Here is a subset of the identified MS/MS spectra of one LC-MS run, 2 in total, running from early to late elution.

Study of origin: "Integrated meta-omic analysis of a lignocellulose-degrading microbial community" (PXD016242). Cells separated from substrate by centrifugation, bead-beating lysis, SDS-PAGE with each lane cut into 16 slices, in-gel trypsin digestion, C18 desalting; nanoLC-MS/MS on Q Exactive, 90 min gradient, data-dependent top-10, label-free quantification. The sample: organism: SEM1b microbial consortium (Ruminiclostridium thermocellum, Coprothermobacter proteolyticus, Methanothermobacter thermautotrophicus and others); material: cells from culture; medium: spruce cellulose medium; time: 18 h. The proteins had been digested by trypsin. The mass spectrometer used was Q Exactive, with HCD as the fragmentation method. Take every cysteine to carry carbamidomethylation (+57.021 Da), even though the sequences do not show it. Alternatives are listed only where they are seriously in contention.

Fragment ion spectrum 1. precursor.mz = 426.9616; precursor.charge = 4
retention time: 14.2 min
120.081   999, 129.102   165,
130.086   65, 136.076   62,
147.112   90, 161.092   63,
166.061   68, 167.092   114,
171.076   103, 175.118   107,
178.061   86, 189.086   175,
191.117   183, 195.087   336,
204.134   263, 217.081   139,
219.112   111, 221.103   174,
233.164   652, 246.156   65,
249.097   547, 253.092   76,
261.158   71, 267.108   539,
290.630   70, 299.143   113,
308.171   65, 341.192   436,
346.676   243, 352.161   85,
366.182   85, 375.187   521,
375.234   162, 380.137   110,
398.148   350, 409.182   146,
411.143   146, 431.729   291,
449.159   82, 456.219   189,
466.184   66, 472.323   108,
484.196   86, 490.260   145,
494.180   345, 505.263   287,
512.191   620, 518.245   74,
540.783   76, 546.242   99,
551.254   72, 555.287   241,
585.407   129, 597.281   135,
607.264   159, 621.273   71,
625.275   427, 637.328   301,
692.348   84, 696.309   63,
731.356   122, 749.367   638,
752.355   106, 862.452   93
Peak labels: y1 = 147.112; y2 = 204.134; y3 = 341.192; y4 = 456.219; y5 = 555.287; y6 = 692.348; y6^2+ = 346.676; y7 = 749.367; y7^2+ = 375.187; y8 = 862.452; y8^2+ = 431.729; y9^2+ = 505.263; y10^2+ = 540.783; b2 = 267.108; b3 = 398.148; b4 = 512.191; b5 = 625.275; b6 = 696.309; y1-H2O = 129.102; y1-NH3 = 130.086; y7-H2O = 731.356; y7-H2O^2+ = 366.182; b2-H2O = 249.097; b3-H2O = 380.137; b4-H2O = 494.180; b5-H2O = 607.264; a4 = 484.196; a5 = 597.281; int GH-CO = 167.092; int AF-CO = 191.117; int GH = 195.087; int AF = 219.112; int FI-CO = 233.164; int DH = 253.092; int FI = 261.158; int IGH = 308.171; int HVD = 352.161; int GHVD = 409.182; Imm-F = 120.081
Peptide call: EHMNLAFIGHVDHGK
Reliability: 0.99
PTMs: none
Formula: C75H113N23O21S
Source protein: Elongation factor 1-alpha (tuf, O27132)

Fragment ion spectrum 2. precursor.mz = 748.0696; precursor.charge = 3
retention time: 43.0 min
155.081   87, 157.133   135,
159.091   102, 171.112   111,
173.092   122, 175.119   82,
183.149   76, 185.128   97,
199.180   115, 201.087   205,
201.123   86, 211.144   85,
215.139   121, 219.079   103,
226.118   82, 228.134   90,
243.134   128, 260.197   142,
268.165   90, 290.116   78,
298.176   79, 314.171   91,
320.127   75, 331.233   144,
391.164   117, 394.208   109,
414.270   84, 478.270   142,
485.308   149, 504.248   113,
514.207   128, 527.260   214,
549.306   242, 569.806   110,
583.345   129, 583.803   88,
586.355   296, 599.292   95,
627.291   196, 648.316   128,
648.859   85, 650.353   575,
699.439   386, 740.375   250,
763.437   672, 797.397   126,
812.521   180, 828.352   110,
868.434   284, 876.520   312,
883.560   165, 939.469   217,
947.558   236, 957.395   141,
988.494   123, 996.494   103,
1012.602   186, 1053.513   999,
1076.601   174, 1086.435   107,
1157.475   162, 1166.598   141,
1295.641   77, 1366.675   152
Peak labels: y2 = 260.197; y3 = 331.233; y4 = 478.270; y5 = 549.306; y6 = 650.353; y7 = 763.437; y8 = 876.520; y9 = 947.558; y10 = 1076.601; b2 = 219.079; b3 = 320.127; b5 = 514.207; b6 = 627.291; b7 = 740.375; b8 = 797.397; b9 = 868.434; b10 = 939.469; b11 = 996.494; b12 = 1053.513; b12^2+ = 527.260; b13 = 1166.598; b13^2+ = 583.803; b14 = 1295.641; b15 = 1366.675; y4-CH4SO = 414.270; y5-CH4SO = 485.308; y6-CH4SO = 586.355; y7-CH4SO = 699.439; y8-CH4SO = 812.521; y9-CH4SO = 883.560; y10-CH4SO = 1012.602; a6 = 599.292; int TA-H2O = 155.081; int AI-CO = 157.133; int LG = 171.112; int TA = 173.092; int AI = 185.128; int EA = 201.087; int IT = 215.139; int GGI = 228.134; int IE = 243.134; int MTG = 290.116; int IEA = 314.171; int TAM[Oxidation]A = 391.164
Peptide call: SMTGHLLGAAGGIEAIITAM[Oxidation]ALK
Reliability: 0.99
PTMs: oxidation on M20
Formula: C97H168N26O30S2
Source protein: 3-oxoacyl-[acyl-carrier-protein] synthase 2 (fabF, L7VRH8)